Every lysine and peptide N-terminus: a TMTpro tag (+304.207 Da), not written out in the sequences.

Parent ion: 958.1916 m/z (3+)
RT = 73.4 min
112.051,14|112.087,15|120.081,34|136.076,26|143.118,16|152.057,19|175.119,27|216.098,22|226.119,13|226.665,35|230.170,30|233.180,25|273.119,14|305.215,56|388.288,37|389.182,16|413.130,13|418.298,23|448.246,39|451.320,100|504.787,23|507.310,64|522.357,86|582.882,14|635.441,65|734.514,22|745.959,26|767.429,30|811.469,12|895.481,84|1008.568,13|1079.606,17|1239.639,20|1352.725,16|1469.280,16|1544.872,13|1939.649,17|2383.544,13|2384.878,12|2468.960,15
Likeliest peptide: TTPYQIACGISQGLADNTVIAK
Estimated probability: 99%
Modified residues: only the fixed ones | Molecular formula: C114[13C]14H212N28[15N]4O39S | Intensity explained: 56% | Bonds covered: 11 of 21 | Protein match: Threonine--tRNA ligase 1, cytoplasmic (TARS1, P26639) | Protein's organism: Homo sapiens | Neutral mass: 2871.553 Da | Order not fixed by the main ion series: T1-T2, P3-Y4, C8-G9, S11-T18
Fragment ions:
immonium Y: 136.08
internal-SQ: 216.10
internal-SQG: 273.12
cleaved tag: 305.22
internal-PYQ: 389.18
y1: 451.32
b2: 507.31
y2: 522.36
y3: 635.44
y4: 734.51
b4: 767.43
b5: 895.48
b6: 1008.57
b7: 1079.61
b9: 1239.64
b10: 1352.73

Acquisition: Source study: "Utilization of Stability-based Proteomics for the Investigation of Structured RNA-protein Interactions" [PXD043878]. The specimen is from Homo sapiens. Conditions of this sample: strain: LNCaP; material: nuclear lysate. The enzyme used for digestion was trypsin. Fragmentation by HCD; spectra measured on Orbitrap Exploris 480.